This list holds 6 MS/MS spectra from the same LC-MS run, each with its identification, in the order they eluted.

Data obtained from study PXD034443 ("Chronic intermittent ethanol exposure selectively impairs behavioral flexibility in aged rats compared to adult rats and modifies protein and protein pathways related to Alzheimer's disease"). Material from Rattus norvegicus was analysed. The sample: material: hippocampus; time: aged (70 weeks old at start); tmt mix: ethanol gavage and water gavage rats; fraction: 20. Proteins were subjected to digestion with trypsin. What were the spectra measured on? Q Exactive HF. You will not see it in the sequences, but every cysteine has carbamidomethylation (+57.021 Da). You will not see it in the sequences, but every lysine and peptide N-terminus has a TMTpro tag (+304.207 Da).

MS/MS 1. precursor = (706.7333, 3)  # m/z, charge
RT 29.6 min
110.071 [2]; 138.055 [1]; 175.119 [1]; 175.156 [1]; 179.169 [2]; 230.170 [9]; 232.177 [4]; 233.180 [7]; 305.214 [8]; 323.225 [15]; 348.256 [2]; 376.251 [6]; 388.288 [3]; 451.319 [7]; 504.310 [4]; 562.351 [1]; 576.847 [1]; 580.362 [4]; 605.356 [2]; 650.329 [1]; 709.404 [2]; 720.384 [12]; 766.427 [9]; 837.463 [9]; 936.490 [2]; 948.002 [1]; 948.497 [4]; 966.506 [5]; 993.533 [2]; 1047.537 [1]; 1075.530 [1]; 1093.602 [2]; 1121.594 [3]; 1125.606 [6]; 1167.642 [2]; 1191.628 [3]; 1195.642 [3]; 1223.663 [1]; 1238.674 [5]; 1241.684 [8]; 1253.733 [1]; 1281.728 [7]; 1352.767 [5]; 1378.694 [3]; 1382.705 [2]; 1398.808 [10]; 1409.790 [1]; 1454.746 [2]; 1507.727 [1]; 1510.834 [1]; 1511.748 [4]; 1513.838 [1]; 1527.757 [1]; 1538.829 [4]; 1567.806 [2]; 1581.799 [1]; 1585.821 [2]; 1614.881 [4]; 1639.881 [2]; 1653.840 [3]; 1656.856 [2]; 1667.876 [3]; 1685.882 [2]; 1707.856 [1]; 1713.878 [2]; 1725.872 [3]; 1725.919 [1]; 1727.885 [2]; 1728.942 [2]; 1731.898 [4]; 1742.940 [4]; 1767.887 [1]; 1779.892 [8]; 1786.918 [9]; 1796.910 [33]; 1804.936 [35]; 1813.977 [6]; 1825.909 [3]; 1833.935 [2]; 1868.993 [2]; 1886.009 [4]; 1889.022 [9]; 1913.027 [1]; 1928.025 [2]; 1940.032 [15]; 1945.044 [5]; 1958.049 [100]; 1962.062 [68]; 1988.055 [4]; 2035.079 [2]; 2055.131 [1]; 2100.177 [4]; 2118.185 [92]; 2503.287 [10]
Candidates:
1) AQTDKEAGEEK [high, 99%]
Calculated mass: 2117.1786 Da; Protein: Testis expressed 2 (Tex2, G3V9L1)
Assignments:
305.214 whole tag
348.256 a1
376.251 b1
451.319 y1
504.310 b2
562.351 y2-H2O
576.847 b5(2+)
580.362 y2
605.356 b3
709.404 y3
720.384 b4
766.427 y4
837.463 y5
948.497 y6-H2O
966.506 y6
1253.733 a6
1281.728 b6
1352.767 b7
1398.808 y7
1409.790 b8
1510.834 a9
1513.838 y8
1538.829 b9
1614.881 y9
1639.881 a10
1667.876 b10
1725.919 y10-NH3
1742.940 y10
2118.185 precursor

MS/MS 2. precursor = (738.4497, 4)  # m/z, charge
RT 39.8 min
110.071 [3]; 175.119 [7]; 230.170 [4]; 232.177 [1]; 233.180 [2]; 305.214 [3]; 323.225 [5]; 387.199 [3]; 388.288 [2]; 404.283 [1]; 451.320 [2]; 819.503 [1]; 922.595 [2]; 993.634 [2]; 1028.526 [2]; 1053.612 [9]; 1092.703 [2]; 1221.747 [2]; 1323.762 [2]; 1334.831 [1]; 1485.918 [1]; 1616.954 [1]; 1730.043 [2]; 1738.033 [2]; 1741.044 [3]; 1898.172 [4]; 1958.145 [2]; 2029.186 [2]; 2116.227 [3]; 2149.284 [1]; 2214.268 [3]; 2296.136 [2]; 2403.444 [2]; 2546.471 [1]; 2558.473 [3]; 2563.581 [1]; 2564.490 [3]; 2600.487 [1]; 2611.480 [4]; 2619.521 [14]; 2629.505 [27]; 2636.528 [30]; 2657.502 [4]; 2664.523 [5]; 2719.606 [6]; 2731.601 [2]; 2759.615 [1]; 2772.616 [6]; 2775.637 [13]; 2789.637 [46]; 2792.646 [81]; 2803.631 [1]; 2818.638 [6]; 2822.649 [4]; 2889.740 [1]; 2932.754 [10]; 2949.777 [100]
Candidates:
1) KGQAVELMKPHKPDR [fairly high, 90%]
Calculated mass: 2949.7692 Da; Protein: Protein phosphatase 1E (Ppm1e, Q80Z30)
Assignments:
110.071 immonium H
175.119 y1
305.214 whole tag
387.199 y3
819.503 y4
922.595 b3
993.634 b4
1053.612 y6
1092.703 b5
1221.747 b6
1334.831 b7
1485.918 y7
1616.954 y8
1730.043 y9
1898.172 b9
1958.145 y11
2029.186 y12
2214.268 y14
2759.615 b14-NH3

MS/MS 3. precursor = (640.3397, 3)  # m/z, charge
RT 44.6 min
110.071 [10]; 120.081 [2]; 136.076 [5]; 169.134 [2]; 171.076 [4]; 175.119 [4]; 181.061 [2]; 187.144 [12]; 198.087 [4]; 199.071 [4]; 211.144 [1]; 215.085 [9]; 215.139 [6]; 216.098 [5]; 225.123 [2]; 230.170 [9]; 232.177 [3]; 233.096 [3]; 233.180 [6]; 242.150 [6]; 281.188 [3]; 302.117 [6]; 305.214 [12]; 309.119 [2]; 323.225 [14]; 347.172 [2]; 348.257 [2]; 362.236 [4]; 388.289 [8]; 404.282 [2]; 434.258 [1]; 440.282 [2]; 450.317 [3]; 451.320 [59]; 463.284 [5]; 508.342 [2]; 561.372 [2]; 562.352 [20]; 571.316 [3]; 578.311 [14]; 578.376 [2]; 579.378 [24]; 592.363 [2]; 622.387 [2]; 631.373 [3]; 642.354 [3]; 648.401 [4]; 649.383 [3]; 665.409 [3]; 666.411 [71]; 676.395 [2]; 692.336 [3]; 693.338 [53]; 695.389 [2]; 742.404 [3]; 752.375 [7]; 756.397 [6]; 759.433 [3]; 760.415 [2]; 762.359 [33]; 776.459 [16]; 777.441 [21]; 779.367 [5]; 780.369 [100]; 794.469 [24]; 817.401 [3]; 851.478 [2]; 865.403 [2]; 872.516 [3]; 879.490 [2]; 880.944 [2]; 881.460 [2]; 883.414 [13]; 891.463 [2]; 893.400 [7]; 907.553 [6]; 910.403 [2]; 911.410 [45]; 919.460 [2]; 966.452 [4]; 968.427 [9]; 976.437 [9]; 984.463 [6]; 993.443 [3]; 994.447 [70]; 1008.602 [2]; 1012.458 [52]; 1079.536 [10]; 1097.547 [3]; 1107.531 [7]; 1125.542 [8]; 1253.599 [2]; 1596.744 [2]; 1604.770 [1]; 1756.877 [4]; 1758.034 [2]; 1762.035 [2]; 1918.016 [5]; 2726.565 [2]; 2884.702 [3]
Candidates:
1) GTDDSMTLQSQK [high, 99%]
Calculated mass: 1917.9963 Da
Assignments:
187.144 internal TL-CO
198.087 internal QS-H2O
215.085 internal MT-H2O
215.139 internal TL
216.098 internal QS
233.096 internal MT
242.150 internal LQ
305.214 whole tag
362.236 b1
451.320 y1
463.284 b2
561.372 y2-H2O
562.352 y2-NH3
578.311 b3
579.378 y2
648.401 y3-H2O
649.383 y3-NH3
666.411 y3
693.338 b4
752.375 a5
762.359 b5-H2O
776.459 y4-H2O
777.441 y4-NH3
780.369 b5
794.469 y4
883.414 a6
893.400 b6-H2O
907.553 y5
911.410 b6
984.463 a7
994.447 b7-H2O
1008.602 y6
1012.458 b7
1097.547 a8
1107.531 b8-H2O
1125.542 b8
1253.599 b9
Likely co-fragmented peptide: EHANYFGVDEK [z=3] - b2 571.316, b3 642.354, y3 695.389, b4 756.397, y5 851.478, b5 919.460

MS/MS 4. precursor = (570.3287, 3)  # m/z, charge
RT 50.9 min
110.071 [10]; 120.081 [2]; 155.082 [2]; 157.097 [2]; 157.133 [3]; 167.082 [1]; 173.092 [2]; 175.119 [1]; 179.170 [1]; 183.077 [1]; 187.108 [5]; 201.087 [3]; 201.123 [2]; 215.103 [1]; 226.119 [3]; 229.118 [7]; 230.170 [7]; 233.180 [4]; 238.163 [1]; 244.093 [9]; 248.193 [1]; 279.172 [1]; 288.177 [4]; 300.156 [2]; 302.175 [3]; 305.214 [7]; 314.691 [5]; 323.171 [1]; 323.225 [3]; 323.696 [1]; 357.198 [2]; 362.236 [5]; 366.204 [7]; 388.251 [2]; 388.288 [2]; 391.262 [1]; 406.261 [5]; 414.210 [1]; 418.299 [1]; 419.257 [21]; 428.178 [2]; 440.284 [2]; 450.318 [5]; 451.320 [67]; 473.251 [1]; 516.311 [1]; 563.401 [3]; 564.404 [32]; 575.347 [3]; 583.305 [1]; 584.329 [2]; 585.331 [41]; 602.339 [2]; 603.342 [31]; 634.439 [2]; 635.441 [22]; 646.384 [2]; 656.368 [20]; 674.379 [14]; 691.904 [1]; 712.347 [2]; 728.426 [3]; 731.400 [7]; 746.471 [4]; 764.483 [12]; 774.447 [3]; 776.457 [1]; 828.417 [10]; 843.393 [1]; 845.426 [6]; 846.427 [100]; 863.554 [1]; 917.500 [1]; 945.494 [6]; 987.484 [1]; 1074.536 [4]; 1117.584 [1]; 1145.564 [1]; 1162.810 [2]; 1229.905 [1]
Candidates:
1) GGPSAGDVEAIK [high, 99%]
Calculated mass: 1707.9652 Da
Assignments:
155.082 internal GP
173.092 internal EA-CO
183.077 internal EA-H2O
187.108 internal DV-CO
201.087 internal EA
201.123 internal VE-CO
215.103 internal DV
229.118 internal VE
244.093 internal AGD
300.156 internal VEA
305.214 whole tag
362.236 b1
391.262 a2
419.257 b2
428.178 internal PSAGD
451.320 y1
516.311 b3
564.404 y2
575.347 a4
585.331 b4-H2O
603.342 b4
635.441 y3
646.384 a5
656.368 b5-H2O
674.379 b5
731.400 b6
746.471 y4-H2O
764.483 y4
828.417 b7-H2O
846.427 b7
863.554 y5
917.500 a8
945.494 b8
1074.536 b9

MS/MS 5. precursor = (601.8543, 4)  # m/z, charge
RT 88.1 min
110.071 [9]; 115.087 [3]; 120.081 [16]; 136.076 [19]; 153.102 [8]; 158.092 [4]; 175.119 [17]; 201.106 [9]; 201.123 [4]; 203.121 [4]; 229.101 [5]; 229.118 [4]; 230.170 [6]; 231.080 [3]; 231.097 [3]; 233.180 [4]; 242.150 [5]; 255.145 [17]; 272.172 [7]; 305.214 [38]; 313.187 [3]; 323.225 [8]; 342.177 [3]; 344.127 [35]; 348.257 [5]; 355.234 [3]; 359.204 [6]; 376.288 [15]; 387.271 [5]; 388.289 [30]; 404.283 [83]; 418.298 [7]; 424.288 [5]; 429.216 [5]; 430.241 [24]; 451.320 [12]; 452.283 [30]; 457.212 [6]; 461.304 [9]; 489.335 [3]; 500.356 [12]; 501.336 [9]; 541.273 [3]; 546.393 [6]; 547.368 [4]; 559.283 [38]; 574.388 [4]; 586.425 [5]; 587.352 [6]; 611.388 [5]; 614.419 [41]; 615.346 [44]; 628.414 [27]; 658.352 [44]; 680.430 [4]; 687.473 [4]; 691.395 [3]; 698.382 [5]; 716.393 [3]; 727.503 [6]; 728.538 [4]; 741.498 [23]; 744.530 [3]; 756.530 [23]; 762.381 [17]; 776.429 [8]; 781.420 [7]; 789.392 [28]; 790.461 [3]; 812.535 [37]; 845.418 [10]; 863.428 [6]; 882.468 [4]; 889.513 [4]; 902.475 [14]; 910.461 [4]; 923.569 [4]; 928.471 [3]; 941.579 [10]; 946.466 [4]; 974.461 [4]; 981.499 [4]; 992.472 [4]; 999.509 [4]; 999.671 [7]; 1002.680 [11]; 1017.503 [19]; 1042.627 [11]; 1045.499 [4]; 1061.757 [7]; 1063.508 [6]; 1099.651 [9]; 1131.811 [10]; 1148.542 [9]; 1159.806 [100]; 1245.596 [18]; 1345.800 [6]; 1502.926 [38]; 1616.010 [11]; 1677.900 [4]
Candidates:
1) VPILKPMDLMVEASPR [high, 99%]
Calculated mass: 2403.3879 Da; Protein: Serine/threonine-protein phosphatase 2A 55 kDa regulatory subunit B delta isoform (Ppp2r2d, P56932)
Assignments:
158.092 y1-NH3
175.119 y1
201.106 internal PM-CO
201.123 internal DL-CO
229.101 internal PM
229.118 internal DL
255.145 y2-NH3
272.172 y2
305.214 whole tag
342.177 y3-NH3
344.127 internal PMD
359.204 y3
376.288 a1
404.283 b1
430.241 y4
457.212 internal PMDL
501.336 b2
541.273 y5-H2O
546.393 internal LK
559.283 y5
586.425 a3
614.419 b3
658.352 y6
727.503 b4
756.530 internal PILK
776.429 internal KPMD
789.392 y7
902.475 y8
923.569 b11(2+)
1017.503 y9
1131.811 a5
1148.542 y10
1159.806 b5
1245.596 y11
1502.926 b8
1616.010 b9
1677.900 y12

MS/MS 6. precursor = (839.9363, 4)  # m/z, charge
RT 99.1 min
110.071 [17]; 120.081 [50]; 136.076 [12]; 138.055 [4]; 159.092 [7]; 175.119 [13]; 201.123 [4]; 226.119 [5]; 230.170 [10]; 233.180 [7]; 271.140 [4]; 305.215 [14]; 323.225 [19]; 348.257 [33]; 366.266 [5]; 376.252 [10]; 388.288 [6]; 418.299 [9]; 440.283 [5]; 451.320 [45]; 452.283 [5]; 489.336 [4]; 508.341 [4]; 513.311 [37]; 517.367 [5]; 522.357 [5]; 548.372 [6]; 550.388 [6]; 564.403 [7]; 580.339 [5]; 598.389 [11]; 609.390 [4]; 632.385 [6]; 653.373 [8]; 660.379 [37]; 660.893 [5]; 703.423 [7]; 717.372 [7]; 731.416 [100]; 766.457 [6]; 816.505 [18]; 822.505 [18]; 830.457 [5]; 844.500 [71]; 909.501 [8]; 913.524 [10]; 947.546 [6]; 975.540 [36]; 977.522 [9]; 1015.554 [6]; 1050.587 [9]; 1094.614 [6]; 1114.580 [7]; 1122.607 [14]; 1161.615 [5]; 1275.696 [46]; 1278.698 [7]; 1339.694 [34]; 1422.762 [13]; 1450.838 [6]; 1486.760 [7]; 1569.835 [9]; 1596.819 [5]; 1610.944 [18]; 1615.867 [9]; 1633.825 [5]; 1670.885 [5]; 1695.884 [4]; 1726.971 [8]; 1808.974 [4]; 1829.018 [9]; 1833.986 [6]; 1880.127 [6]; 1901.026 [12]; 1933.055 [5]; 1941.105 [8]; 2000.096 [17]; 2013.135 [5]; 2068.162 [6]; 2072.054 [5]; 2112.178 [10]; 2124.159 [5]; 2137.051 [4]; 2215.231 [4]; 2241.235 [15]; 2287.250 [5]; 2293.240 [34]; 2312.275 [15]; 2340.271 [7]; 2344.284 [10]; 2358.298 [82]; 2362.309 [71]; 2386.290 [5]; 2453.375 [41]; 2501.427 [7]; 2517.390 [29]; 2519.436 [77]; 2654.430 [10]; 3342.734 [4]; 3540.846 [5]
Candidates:
1) AHFAIMFVGVNMTFFPQHFLGLAGM(ox)PR [high, 99%]
Calculated mass: 3355.7145 Da
Assignments:
110.071 immonium H
120.081 immonium F
175.119 y1
271.140 internal GVN
305.215 whole tag
348.257 a1
376.252 b1
513.311 b2
632.385 a3
653.373 y7-CH4SO
660.379 b3
703.423 a4
717.372 y7
731.416 b4
766.457 y8-CH4SO
816.505 a5
830.457 y8
844.500 b5
913.524 y9-CH4SO
947.546 a6
975.540 b6
977.522 y9
1050.587 y10-CH4SO
1094.614 a7
1114.580 y10
1122.607 b7
1275.696 y12-CH4SO
1278.698 b9
1339.694 y12
1422.762 y13-CH4SO
1486.760 y13
1569.835 y14-CH4SO
1633.825 y14
1670.885 y15-CH4SO
2072.054 y19-CH4SO